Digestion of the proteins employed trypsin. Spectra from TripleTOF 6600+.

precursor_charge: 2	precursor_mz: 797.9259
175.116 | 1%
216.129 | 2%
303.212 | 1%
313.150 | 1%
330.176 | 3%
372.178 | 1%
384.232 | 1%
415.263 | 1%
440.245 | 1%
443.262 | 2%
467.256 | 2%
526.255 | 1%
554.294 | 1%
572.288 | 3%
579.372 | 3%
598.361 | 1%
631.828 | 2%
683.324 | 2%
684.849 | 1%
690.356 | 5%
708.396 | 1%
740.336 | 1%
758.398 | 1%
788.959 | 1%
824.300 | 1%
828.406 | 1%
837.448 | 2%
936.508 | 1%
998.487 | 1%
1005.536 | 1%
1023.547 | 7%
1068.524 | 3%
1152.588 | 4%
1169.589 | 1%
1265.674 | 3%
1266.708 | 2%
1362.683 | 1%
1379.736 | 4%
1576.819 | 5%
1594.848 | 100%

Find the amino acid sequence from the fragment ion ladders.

Precursor at m/z 797.9259 and 2+, hence neutral mass 1593.837 Da.

Series: y; read from: C-terminus; start: water plus a proton (19.018):
y1 175.116: +156.098 = R
y2 303.212: +128.096 = K
y4 579.372: +276.160 = a gap consistent with L/I + Y
y5 708.396: +129.024 = E
y6 837.448: +129.052 = E
y7 936.508: +99.060 = V
y8 1023.547: +87.039 = S
y9 1152.588: +129.041 = E
y10 1265.674: +113.086 = L/I
y11 1379.736: +114.062 = N
Interval from the last y ion to the full peptide (MH+): 215.11 = a gap consistent with K + S, or N + T, or Q + S

The b series is read from the N-terminus and starts from a proton (1.007):
b? 330.176: +329.169 = a gap, not read here
b? 443.262: +113.086 = L/I
b? 758.398: +315.136 = a gap consistent with E + W

Sequence with mass gaps: (215.11 Da)NLESVEE(276.160 Da)KR. L = Leu or Ile.

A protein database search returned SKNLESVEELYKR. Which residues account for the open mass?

SK weighs 215.127, for the gap of 215.11.
LY weighs 276.147, for the gap of 276.160.
The whole peptide comes to 1593.836 Da, against 1593.837 measured.

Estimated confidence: 0.99
Assignments:
* 175.116 = y(1)+
* 303.212 = y(2)+
* 313.150 = b(3)-NH3+
* 330.176 = b(3)+
* 372.178 = internal EEL
* 415.263 = a(4)+
* 443.262 = b(4)+
* 554.294 = b(5)-H2O+
* 579.372 = y(4)+
* 690.356 = y(11)++
* 708.396 = y(5)+
* 758.398 = b(7)+
* 837.448 = y(6)+
* 936.508 = y(7)+
* 998.487 = b(9)-H2O+
* 1005.536 = y(8)-H2O+
* 1023.547 = y(8)+
* 1152.588 = y(9)+
* 1265.674 = y(10)+
* 1362.683 = y(11)-NH3+
* 1379.736 = y(11)+
* 1594.848 = parent+